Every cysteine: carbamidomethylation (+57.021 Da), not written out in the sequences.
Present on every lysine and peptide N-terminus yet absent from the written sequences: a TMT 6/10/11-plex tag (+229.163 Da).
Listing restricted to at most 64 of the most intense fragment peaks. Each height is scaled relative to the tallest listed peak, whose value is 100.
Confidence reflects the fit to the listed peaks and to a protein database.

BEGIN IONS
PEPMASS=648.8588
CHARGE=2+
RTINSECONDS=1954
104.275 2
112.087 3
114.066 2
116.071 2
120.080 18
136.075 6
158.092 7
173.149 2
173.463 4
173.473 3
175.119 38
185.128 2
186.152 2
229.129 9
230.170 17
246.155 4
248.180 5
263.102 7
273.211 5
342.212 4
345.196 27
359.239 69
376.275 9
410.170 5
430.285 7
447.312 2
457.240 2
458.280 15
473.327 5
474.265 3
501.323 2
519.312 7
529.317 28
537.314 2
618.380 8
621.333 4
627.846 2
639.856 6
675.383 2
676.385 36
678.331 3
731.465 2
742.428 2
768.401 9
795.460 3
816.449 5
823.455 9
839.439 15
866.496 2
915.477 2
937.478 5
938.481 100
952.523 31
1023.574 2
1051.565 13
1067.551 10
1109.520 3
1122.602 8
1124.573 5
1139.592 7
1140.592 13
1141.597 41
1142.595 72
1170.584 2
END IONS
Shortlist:
1) DLAFFDLAR - 0.99
Modified residues: only the fixed ones
Monoisotopic mass: 1295.7077 Da
Error: -3.6 ppm
From protein: Protein N-terminal and lysine N-methyltransferase EFM7 (EFM7, G0SAL1)
Position in protein: 223-231
Protein's organism: Chaetomium thermophilum
Precursor neutral mass: 1295.703 Da
Order not shown by the fragments: none
Matched peaks:
175.119	y(1)
246.155	y(2)
359.239	y(3)
474.265	y(4)
621.333	y(5)
768.401	y(6)
839.439	y(7)
952.523	y(8)
345.196	b(1)
458.280	b(2)
529.317	b(3)
676.385	b(4)
823.455	b(5)
938.481	b(6)
1051.565	b(7)
1122.602	b(8)
158.092	y(1)-NH3
229.129	y(2)-NH3
342.212	y(3)-NH3
457.240	y(4)-NH3
430.285	a(2)
501.323	a(3)
795.460	a(5)
1023.574	a(7)
639.856	p-H2O++
185.128	internal LA
263.102	internal FD
410.170	internal FFD
112.087	imm R-NH3
120.080	imm F
230.170	whole tag

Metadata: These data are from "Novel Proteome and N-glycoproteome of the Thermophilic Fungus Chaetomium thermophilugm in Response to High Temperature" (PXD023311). In terms of species, the sample is from Thermochaetoides thermophila. The sample: strain: CGMCC 3.17990; material: mycelium; medium: CCM medium; time: 3 days growth; temperature: 30, 50 and 55 °C mixed in one TMT set; fraction: 8. Proteolysis: trypsin. Acquisition details: instrument Q Exactive Plus, fragmentation HCD.